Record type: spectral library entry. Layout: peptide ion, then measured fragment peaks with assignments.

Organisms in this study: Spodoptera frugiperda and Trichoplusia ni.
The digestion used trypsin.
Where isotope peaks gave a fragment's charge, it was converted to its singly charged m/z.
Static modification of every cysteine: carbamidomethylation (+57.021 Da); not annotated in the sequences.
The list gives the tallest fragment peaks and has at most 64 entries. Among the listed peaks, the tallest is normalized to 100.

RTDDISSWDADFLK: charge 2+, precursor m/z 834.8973
(1668.79, 100) "p"|(1262.53, 91) "b11"|(1076.47, 34) "b9"|(1409.60, 27) "b12"
(488.21, 16) "b4"|(120.08, 15) "imm. F"|(775.36, 14) "b7"|(1494.68, 14) "y13-H2O"
(147.11, 13) "y1"|(1522.68, 13) "b13"|(260.20, 12) "y2"|(407.27, 10) "y3"
(1650.77, 10)|(688.33, 9) "b6"|(961.44, 8) "b8"|(593.33, 8) "y5"
(601.29, 8) "b5"|(1245.51, 8) "b11-NH3"|(373.19, 7) "b3"|(130.09, 7) "y1-NH3"
(1147.50, 7) "b10"|(129.10, 6) "y1-H2O"|(1181.59, 6) "y10"|(1381.60, 6) "a12"
(159.09, 4) "imm. W"|(1059.44, 4) "b9-NH3"|(522.29, 4) "y4"|(757.35, 3) "b7-H2O"
(1190.55, 3)|(933.45, 3) "a8"|(538.74, 3) "b9++"|(1392.58, 3) "b12-NH3"
(1539.71, 3)|(1068.50, 3) "y9"|(1296.61, 3) "y11"|(947.41, 3)
(302.10, 2)|(471.19, 2) "b4-NH3"|(1244.52, 2) "b11-H2O"|(233.16, 2)
(389.15, 2) "internal-SWD"|(708.36, 2) "y6"|(242.19, 2) "y2-H2O"|(1058.46, 2) "b9-H2O"
(334.14, 2) "internal-ADF"|(1164.56, 2) "y10-NH3"|(476.18, 2) "internal-SSWD"|(981.47, 1) "y8"
(575.21, 1)|(662.24, 1)|(274.12, 1) "internal-SW"|(130.07, 1)
(235.11, 1) "internal-DF-CO"|(1004.48, 1)|(1476.67, 1)|(187.07, 1) "internal-DA"
(943.42, 1) "b8-H2O"|(978.51, 1)|(263.10, 1) "internal-DF"|(670.32, 1) "b6-H2O"
(747.36, 1) "a7"|(1411.59, 1)|(539.25, 1)|(894.43, 1)
Probability: 0.99